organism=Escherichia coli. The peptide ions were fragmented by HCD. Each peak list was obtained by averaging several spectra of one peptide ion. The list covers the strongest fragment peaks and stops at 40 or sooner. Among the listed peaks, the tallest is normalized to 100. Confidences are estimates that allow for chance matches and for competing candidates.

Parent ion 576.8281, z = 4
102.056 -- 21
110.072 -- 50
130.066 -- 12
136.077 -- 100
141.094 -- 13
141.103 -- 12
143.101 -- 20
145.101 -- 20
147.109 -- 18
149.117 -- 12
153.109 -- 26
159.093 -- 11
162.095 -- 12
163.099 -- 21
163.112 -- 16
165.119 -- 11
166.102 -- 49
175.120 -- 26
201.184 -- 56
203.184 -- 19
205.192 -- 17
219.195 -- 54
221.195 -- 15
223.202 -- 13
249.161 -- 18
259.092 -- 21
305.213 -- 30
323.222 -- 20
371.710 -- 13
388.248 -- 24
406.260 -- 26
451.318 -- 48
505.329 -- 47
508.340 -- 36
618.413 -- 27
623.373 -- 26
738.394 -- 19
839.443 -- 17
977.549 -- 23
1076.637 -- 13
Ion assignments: [(136.08, "immonium Y"), (305.21, "whole tag"), (406.26, "b1"), (451.32, "y1"), (505.33, "b2"), (508.34, "y2"), (618.41, "b3"), (623.37, "y3"), (738.39, "y4"), (839.44, "y5"), (977.55, "b7")]
What it could be:
  (itraq8)-TVLTNSGVLYITDDGK(itraq8) (prob. 0.99)
Modifications: an iTRAQ 8-plex tag on the N-terminus and an iTRAQ 8-plex tag on K16; Formula: C88[13C]14H170N24[15N]2O33; Monoisotopic mass: 2303.2834 Da; Bonds covered: 9 of 15; Stretches of unproven order: T4-G7, V8-I11